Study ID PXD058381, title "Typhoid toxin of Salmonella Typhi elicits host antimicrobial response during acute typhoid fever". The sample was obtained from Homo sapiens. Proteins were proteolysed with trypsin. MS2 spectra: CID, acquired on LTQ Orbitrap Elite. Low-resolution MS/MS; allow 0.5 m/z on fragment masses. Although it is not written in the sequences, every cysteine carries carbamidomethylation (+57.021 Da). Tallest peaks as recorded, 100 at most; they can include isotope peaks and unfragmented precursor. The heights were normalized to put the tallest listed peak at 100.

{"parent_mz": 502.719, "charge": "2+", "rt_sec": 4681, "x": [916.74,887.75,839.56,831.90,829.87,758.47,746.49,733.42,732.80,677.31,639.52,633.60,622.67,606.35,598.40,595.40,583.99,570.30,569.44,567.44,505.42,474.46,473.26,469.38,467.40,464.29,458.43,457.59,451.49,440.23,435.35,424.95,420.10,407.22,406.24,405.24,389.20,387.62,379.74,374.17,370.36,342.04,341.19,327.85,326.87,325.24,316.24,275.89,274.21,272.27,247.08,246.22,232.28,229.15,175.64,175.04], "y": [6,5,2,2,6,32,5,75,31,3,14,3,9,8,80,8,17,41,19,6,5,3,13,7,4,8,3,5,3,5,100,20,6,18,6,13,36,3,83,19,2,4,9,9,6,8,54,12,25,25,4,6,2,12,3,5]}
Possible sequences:
1) [Formyl]-FACYYPR - strong, 90%
Formula: C47H61N11O12S | Calculated monoisotopic mass: 1003.4222 Da | Bonds covered: 4 of 6 | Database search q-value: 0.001 | Order not shown by the fragments: F1-A2, P6-R7
Fragment assignments: 272.27 [y2 +PR] | 435.35 [y3 +Y] | 598.40 [y4 +Y] | 758.47 [y5 +C] | 379.74 [y5++] | 407.22 [b3 +[Formyl]-FAC] | 570.30 [b4 +Y] | 733.42 [b5 +Y] | 229.15 [b2-H2O] | 389.20 [b3-H2O]